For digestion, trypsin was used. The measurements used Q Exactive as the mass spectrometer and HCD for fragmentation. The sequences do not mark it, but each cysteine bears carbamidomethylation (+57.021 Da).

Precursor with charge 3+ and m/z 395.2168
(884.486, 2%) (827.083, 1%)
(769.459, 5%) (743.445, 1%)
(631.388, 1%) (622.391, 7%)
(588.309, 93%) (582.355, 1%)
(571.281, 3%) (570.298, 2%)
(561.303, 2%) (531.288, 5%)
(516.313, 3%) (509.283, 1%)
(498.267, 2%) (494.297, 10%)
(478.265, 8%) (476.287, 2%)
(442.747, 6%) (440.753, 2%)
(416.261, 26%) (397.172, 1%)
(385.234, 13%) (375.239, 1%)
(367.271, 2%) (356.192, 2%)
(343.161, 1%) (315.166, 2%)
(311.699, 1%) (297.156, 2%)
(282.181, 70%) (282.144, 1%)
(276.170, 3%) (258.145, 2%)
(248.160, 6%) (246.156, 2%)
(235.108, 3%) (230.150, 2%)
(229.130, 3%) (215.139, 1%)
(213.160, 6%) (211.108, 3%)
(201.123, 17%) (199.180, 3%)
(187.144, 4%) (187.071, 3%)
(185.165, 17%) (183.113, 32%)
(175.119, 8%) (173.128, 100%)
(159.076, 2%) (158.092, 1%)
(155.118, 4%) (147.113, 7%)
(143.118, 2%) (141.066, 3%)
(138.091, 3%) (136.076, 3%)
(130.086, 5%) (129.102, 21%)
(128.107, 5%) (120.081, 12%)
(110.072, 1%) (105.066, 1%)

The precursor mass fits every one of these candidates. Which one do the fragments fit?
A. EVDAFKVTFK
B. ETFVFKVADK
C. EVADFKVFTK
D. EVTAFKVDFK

Option C.

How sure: near certain
What each peak is: 120.08 -> F immonium; 129.10 -> y_1-H2O+; 130.09 -> y_1-NH3+; 147.11 -> y_1+; 201.12 -> a_2+; 211.11 -> b_2-H2O+; 230.15 -> y_2-H2O+; 248.16 -> y_2+; 282.14 -> b_3-H2O+; 311.70 -> y_5++; 385.23 -> y_6++; 397.17 -> b_4-H2O+; 442.75 -> y_7++; 476.29 -> y_4-H2O+; 478.27 -> y_8++; 494.30 -> y_4+; 622.39 -> y_5+; 769.46 -> y_6+; 884.49 -> y_7+